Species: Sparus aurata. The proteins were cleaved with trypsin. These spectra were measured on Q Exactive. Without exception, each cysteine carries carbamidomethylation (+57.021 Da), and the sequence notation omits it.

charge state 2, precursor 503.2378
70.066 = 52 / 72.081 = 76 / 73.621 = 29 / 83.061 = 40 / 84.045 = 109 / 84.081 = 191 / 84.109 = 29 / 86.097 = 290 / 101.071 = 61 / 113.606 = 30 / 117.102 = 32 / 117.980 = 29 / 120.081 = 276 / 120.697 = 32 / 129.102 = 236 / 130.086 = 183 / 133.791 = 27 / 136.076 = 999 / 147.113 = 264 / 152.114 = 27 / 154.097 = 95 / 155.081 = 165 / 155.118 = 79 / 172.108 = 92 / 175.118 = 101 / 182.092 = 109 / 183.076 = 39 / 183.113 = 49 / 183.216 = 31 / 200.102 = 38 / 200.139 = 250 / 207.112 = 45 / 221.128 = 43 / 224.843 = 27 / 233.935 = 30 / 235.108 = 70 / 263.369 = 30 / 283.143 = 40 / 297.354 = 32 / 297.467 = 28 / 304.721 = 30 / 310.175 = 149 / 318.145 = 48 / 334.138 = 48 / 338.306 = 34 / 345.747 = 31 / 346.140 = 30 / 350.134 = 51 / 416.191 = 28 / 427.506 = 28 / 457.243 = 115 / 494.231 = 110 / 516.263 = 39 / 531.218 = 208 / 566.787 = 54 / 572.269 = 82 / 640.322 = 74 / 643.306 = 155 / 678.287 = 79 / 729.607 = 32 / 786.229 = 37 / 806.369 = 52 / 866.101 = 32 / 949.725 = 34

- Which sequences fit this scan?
  1. QAYADFYK	99%

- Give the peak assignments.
  84.045 = imm Q-NH3 | 84.081 = imm K-NH3 | 101.071 = a1 | 120.081 = imm F | 129.102 = y1-H2O | 130.086 = y1-NH3 | 136.076 = imm Y | 147.113 = y1 | 172.108 = a2 | 182.092 = b2-H2O | 183.076 = b2-NH3 | 200.102 = b2 | 207.112 = AY-CO internal | 235.108 = AY internal | 310.175 = y2 | 334.138 = ADF internal | 346.140 = b3-NH3 | 350.134 = YAD internal | 416.191 = b4-H2O | 457.243 = y3 | 494.231 = prec-H2O++ | 531.218 = b5-H2O | 572.269 = y4 | 643.306 = y5 | 678.287 = b6-H2O | 806.369 = y6